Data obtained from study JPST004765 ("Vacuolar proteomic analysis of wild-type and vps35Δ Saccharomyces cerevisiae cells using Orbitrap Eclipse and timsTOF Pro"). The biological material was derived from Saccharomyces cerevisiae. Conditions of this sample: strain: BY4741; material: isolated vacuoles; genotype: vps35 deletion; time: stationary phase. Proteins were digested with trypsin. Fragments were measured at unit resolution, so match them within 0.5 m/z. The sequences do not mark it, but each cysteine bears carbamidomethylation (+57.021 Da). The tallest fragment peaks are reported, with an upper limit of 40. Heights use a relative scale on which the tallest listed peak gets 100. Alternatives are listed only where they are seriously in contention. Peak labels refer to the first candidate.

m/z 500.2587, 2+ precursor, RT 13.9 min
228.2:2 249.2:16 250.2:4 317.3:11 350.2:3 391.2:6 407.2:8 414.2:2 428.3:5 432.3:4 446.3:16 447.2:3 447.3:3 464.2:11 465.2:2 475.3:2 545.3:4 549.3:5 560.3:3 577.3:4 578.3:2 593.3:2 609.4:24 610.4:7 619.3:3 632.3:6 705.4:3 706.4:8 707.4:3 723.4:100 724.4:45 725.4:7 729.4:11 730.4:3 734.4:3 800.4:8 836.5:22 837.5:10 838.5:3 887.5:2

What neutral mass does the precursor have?
998.503 Da; that is (m/z − 1.00728) times 2.

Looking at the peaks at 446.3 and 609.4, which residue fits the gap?
Here the gap is 163.1, a match for tyrosine (Y) with its residue mass of 163.1.

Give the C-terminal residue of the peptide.
Lysine, K.

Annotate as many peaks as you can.
y3+: 317.3
y4+: 446.3
y5+: 609.4
y6+: 723.4
y7+: 836.5
b3+: 391.2
y4-H2O+: 428.3
y6-H2O+: 705.4
y6-NH3+: 706.4
a2+: 249.2
y4+ isotope: 447.2
y5+ isotope: 610.4
y6-NH3+ isotope: 707.4
y6+ isotope: 724.4
y7+ isotope: 837.5

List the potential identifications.
YINYEGLK
Estimated confidence: very strong